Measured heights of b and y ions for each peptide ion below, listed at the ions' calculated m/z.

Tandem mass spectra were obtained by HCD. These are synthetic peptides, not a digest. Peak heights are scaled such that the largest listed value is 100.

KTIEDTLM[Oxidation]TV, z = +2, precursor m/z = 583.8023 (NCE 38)
118.0863 37 y1
219.1339 100 y2
230.1499 14 b2
343.2340 15 b3
366.1693 8 y3
472.2766 19 b4
587.3035 37 b5
688.3512 81 b6
801.4352 87 b7

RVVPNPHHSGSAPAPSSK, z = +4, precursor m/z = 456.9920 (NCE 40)
147.1128 19 y1
209.6185 13 y4++
234.1448 29 y2
293.6634 13 y6++
321.1768 19 y3
355.2452 31 b3
418.2296 100 y4
489.2667 26 y5
512.7754 10 b9++
541.2861 17 b10++
566.3409 25 b5
584.8021 15 b11++
586.3195 24 y6
620.3207 13 b12++
800.4526 34 b7

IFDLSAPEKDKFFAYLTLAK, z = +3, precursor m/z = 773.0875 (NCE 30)
147.1128 6 y1
218.1499 10 y2
261.1598 29 b2
331.2340 7 y3
376.1867 65 b3
432.2816 11 y4
489.2708 4 b4
501.2687 1 b9++
545.3657 6 y5
576.3028 2 b5
601.3526 2 y10++
647.3399 3 b6
696.3639 6 b12++
708.4291 10 y6
722.9136 5 y12++
769.8981 2 b13++
779.4662 16 y7
787.4349 2 y13++
835.9612 55 y14++
871.4798 25 y15++
914.9958 63 y16++
926.5346 19 y8
943.4904 1 b16++
971.5378 32 y17++
994.0142 2 b17++
1029.0513 100 y18++
1073.6030 12 y9
1102.5856 36 y19++
1116.5571 2 b10
1201.6980 4 y10
1244.6521 2 b11
1316.7249 3 y11
1444.8198 2 y12
1670.9152 4 y14

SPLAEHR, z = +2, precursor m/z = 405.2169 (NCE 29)
175.1190 20 y1
185.0921 30 b2
256.6324 2 y4++
298.1761 9 b3
312.1779 39 y2
313.1745 13 y5++
361.7008 56 y6++
369.2133 4 b4
441.2205 21 y3
512.2576 100 y4
625.3416 85 y5
722.3944 6 y6

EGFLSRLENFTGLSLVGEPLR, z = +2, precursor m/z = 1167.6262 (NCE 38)
175.1190 50 y1
187.0713 12 b2
334.1397 32 b3
385.2558 100 y3
447.2238 5 b4
514.2984 6 y4
571.3198 23 y5
571.3324 23 y11++
670.3882 12 y6
676.3357 5 b12++
690.3569 20 b6
783.4723 11 y7
870.5043 11 y8
932.4836 17 b8
1040.6099 18 y10
1046.5265 5 b9
1103.1050 21 y20++
1141.6576 21 y11
1193.5950 8 b10
1288.7260 11 y12
1351.6641 6 b12
1402.7689 21 y13
1531.8115 20 y14
1551.7802 7 b14
1644.8955 15 y15
1949.9967 10 b18

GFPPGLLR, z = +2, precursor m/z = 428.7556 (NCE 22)
175.1190 1 y1
205.0972 3 b2
278.1843 2 y5++
288.2030 1 y2
302.1499 1 b3
326.7107 100 y6++
400.2449 1 y7++
458.3085 1 y4
555.3613 11 y5
652.4141 18 y6

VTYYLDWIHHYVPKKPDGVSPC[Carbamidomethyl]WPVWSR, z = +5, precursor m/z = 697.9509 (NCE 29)
175.1190 5 y1
201.1234 18 b2
262.1510 3 y2
322.6794 37 y5++
364.1867 3 b3
415.7190 3 y6++
448.2303 26 y3
527.2500 2 b4
544.2607 3 y8++
547.2987 16 y4
637.3110 1 y10++
640.3341 1 b5
644.3515 100 y5
719.3703 1 b17+++
746.3564 3 b11++
795.8906 3 b12++
800.4109 5 b20+++
811.4075 2 y20+++
830.4308 9 y6
844.4170 2 b13++
886.1054 5 b22+++
908.4645 2 b14++
948.4829 3 y16++
1079.5487 2 y18++
1148.0782 2 y19++

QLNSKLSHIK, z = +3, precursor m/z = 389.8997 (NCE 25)
147.1128 61 y1
199.1315 4 y3++
242.1499 11 b2
242.6475 5 y4++
260.1969 22 y2
299.1896 8 y5++
356.1928 3 b3
363.2371 5 y6++
397.2558 9 y3
406.7531 100 y7++
463.7745 41 y8++
484.2878 35 y4
511.2931 12 b9++
520.3166 13 y9++
571.3198 14 b5
597.3719 37 y5
725.4669 4 y6
812.4988 7 y7

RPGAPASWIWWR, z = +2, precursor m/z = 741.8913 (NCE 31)
175.1190 99 y1
254.1611 8 b2
361.1983 12 y2
382.2197 16 b4
412.2141 9 b8++
547.2776 15 y3
551.2851 7 y8++
561.7958 10 b10++
637.3416 14 b7
663.8408 17 y11++
823.4210 25 b8
846.4410 7 y5
933.4730 8 y6
936.5050 83 b9
1101.5629 43 y8
1122.5844 59 b10
1172.6000 6 y9
1229.6215 19 y10
1308.6637 32 b11
1326.6742 100 y11

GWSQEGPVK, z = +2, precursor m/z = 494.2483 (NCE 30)
147.1128 12 y1
244.1080 38 b2
331.1401 2 b3
343.2340 6 y3
372.6980 1 y7++
400.2554 19 y4
465.7376 1 y8++
529.2980 17 y5
657.3566 10 y6
744.3887 100 y7